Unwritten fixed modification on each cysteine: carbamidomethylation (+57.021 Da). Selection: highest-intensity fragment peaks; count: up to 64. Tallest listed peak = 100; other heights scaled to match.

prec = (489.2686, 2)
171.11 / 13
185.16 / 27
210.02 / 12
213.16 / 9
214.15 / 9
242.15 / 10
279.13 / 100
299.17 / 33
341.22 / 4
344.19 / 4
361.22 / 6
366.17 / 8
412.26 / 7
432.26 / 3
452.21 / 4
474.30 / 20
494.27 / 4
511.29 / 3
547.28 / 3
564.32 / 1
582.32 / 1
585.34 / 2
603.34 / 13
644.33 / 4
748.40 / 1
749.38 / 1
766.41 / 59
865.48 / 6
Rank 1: GIQIVTSPY
P(correct): 99%
Chemical formula: C45H72N10O14; Mass error: -0.3 ppm; Share of listed intensity explained: 60%; Backbone bonds with an ion: 5 of 8; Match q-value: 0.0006; Precursor neutral mass: 976.523 Da; Cleavage: one end was not made by the enzyme; Residues the ladder does not order: G1-I2, V5-T6, P8-Y9
Identified fragments: b2 = 171.11; internal-IV-CO = 185.16; internal-IV = 213.16; internal-IQ-CO = 214.15; internal-IQ = 242.15; y2 = 279.13; b3 = 299.17; internal-QIV = 341.22; y3 = 366.17; b4 = 412.26

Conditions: organism=Salmo salar. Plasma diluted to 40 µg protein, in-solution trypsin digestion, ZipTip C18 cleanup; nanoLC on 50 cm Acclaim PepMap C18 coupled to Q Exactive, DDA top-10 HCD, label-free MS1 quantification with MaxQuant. Sample conditions: material: blood plasma. Peptides were generated by digestion with trypsin. Instrument = Q Exactive.